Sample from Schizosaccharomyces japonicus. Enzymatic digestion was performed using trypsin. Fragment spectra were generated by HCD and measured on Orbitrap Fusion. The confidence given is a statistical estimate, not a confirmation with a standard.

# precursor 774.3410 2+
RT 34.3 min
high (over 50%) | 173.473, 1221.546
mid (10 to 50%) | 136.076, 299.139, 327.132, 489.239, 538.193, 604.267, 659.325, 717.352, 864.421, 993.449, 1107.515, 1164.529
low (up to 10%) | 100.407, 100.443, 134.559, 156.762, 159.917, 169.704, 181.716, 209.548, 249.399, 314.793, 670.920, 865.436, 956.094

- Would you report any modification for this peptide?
  The answer is no.

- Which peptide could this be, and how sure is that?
  YYGGNEFIDQGER, probability 0.99

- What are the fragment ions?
  Y immonium: 136.076
a2: 299.139
b2: 327.132
y4: 489.239
b5-NH3: 538.193
y5: 604.267
y6: 717.352
y7: 864.421
y8: 993.449
y9: 1107.515
y10: 1164.529
y11: 1221.546